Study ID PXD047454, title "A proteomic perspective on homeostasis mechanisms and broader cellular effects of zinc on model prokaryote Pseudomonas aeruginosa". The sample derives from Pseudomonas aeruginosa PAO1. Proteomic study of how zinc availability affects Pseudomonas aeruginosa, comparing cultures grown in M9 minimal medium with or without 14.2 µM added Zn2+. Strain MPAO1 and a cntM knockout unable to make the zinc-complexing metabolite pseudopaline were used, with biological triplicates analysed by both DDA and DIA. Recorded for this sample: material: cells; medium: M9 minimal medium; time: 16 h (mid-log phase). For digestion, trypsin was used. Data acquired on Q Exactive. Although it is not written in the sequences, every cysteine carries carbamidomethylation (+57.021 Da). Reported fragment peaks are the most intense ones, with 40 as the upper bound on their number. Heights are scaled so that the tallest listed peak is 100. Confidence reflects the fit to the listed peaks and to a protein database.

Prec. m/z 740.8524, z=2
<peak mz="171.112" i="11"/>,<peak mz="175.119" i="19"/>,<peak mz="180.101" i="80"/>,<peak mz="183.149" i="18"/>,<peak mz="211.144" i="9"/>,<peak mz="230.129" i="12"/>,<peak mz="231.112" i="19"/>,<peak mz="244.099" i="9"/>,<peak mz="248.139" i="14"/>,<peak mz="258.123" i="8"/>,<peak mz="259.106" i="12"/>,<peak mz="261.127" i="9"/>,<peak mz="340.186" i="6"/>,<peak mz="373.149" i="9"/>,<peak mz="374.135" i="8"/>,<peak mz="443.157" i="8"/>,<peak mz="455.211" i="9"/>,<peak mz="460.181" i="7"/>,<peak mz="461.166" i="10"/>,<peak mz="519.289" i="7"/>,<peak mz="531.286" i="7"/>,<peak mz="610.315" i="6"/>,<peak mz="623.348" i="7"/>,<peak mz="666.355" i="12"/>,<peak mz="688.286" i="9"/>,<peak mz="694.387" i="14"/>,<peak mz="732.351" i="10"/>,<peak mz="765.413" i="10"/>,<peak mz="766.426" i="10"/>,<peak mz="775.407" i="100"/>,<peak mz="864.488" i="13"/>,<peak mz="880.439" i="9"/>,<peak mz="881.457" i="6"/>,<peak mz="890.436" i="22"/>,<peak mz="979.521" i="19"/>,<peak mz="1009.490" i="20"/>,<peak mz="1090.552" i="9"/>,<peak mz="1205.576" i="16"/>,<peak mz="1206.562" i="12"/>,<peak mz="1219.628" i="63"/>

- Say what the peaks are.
  y1 = 175.119, y4 = 531.286, y6 = 775.407, y7 = 890.436, y9 = 1090.552, y10 = 1205.576, b2-H2O = 258.123, b2-NH3 = 259.106, b3-H2O = 373.149, b3-NH3 = 374.135, b4-H2O = 460.181, b4-NH3 = 461.166, b6-H2O = 688.286, a2 = 248.139

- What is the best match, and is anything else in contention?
  QFDSIDPFNIER
Confidence: probable, 90%